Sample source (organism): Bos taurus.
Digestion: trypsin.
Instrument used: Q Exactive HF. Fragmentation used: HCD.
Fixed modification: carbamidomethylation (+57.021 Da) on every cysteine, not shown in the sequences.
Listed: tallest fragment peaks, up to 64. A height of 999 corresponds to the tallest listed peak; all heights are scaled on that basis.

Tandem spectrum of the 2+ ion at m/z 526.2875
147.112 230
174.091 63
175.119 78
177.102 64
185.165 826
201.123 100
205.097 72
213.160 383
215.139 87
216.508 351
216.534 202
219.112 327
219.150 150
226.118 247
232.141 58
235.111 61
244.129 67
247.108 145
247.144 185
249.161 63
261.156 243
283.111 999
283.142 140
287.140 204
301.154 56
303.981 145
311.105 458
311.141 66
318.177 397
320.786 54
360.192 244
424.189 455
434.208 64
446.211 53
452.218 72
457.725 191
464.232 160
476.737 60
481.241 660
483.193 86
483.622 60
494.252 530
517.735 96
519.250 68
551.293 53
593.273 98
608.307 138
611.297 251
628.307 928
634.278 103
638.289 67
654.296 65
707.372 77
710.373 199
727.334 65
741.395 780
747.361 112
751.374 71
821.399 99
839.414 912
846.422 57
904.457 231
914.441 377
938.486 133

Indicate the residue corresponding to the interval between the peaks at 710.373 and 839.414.
Difference 129.041, in line with glutamate (E) (residue mass 129.043).

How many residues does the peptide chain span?
The peptide is 9 residues long.

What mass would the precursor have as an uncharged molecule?
Using (m/z − 1.00728) × 2, the mass is 1050.560 Da.

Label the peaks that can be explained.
{"y1": 147.112, "y4": 464.232, "y5": 611.297, "y6": 710.373, "y7": 839.414, "y8": 938.486, "b2": 213.160, "y7-H2O": 821.399, "a2": 185.165}

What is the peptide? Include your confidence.
- LVEVFSTEK, very high, 99%
Probably mixed in: M[+15.9949]YLFYGNK, charge 2, m/z 526.25; its peaks: y2 261.156, b2 311.105, y3 318.177, b3 424.189, y4 481.241, y5 628.307, y6 741.395, y7 904.457